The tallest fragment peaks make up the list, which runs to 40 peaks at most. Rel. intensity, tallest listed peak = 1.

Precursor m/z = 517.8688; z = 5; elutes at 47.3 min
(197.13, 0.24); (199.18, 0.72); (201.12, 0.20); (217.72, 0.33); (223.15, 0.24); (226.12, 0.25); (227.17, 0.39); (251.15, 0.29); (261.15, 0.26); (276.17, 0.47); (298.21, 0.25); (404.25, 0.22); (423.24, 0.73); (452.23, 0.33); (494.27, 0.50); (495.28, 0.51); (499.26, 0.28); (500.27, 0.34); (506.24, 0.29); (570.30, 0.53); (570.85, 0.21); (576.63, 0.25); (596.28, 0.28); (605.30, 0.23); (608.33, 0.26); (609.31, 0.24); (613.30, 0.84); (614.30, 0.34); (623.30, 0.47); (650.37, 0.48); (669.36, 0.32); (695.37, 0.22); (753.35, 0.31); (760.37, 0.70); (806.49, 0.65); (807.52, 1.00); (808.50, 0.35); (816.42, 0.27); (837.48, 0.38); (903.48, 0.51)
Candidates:
#1 QRVDNFVANHLATHTWSPHLNK (60%)
Observed mass: 2584.308 Da
Peaks accounted for: y2 +NK = 261.15 | y6 = 695.37 | y16^3 = 609.31 | b4 = 499.26 | b5 +N = 613.30 | b6 +F = 760.37 | y4-NH3 = 494.27 | b5-NH3 = 596.28 | int HLAT = 423.24

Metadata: Sampled organism(s): Mus musculus. The sample: strain: NRAS-mutated mouse melanoma cells; material: cultured melanoma cells; medium: HAM F-12 with 10% fetal bovine serum; extract: anti-ARAF immunoprecipitation, on-bead tryptic digest. The peptides result from digestion with trypsin. For these measurements the instrument was Q Exactive HF-X and fragmentation was done by HCD.